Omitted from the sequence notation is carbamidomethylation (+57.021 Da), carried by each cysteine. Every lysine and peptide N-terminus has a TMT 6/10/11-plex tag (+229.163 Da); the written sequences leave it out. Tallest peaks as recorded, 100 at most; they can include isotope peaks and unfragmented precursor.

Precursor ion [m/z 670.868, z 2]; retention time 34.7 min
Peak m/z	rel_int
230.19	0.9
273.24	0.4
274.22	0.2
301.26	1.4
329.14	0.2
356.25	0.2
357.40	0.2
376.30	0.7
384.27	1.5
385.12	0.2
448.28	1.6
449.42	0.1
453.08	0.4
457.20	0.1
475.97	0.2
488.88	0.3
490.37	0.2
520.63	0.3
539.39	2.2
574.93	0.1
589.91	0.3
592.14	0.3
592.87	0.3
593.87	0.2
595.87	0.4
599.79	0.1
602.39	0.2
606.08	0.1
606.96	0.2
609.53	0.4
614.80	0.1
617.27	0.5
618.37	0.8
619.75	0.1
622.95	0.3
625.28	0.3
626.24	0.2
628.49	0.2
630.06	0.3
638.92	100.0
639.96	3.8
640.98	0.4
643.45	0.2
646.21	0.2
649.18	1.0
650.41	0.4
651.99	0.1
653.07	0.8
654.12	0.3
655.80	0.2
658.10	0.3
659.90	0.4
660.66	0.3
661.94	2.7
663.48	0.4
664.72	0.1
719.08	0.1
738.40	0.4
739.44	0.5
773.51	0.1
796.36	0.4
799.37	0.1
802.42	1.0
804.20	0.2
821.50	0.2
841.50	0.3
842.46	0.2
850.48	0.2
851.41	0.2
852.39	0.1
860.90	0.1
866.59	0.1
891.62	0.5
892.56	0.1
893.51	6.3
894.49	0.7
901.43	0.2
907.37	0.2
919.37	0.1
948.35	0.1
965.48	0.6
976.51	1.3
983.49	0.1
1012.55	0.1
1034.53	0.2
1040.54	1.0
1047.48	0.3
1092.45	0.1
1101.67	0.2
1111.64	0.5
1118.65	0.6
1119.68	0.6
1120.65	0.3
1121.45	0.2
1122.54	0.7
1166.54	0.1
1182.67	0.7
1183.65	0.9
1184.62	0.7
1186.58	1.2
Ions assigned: 539.39 -> y2; 893.51 -> y6; 661.94 -> p-H2O²⁺; 894.49 -> y6 13C
Possible peptides:
1. AM(ox)PGAEYK | 0.90
Elemental formula: C54[13C]8H99N11[15N]2O17S
Calculated mass: 1339.7212 Da
Intensity explained: 8%
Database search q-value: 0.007
Taxon: Homo sapiens
Observed mass: 1339.721 Da

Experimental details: Derived from Homo sapiens. Sample details: fraction: 18. Protein cleavage by trypsin. Acquisition details: instrument Orbitrap Fusion Lumos, fragmentation CID. Expect fragment mass errors of up to 0.5 m/z.